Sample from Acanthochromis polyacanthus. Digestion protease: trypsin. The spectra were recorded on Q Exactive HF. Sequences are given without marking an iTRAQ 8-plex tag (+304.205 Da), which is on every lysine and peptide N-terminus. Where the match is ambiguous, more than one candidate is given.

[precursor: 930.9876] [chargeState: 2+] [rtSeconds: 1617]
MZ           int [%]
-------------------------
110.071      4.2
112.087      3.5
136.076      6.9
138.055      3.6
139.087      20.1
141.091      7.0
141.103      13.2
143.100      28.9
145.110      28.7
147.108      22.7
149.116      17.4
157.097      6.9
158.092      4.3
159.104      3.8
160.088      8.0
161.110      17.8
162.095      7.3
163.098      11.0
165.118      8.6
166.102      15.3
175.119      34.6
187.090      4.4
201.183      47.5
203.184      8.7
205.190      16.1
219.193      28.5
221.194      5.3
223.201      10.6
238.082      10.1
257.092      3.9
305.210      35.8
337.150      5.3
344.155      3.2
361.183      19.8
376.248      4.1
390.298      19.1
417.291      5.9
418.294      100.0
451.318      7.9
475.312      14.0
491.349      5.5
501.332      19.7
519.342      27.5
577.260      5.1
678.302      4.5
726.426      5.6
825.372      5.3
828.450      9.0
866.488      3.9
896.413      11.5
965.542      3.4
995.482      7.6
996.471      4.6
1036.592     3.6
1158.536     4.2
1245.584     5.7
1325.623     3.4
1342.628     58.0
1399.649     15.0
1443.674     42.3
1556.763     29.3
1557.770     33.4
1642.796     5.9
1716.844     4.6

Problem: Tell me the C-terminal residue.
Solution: The residue is arginine (R).

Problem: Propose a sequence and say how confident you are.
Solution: ITPSYVAFTSEGER - almost certain, 99%

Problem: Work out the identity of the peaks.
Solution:
* 175.119 = y1
* 361.183 = y3
* 577.260 = y5
* 678.302 = y6
* 825.372 = y7
* 896.413 = y8
* 995.482 = y9
* 1158.536 = y10
* 1245.584 = y11
* 1342.628 = y12
* 1443.674 = y13
* 418.294 = b1
* 519.342 = b2
* 866.488 = b5
* 965.542 = b6
* 1036.592 = b7
* 158.092 = y1-NH3
* 344.155 = y3-NH3
* 1325.623 = y12-NH3
* 501.332 = b2-H2O
* 390.298 = a1
* 491.349 = a2
* 112.087 = Imm-R-NH3
* 136.076 = Imm-Y
* 305.210 = tag ion

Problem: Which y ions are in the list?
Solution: y1, y3, y5, y6, y7, y8, y9, y10, y11, y12 and y13.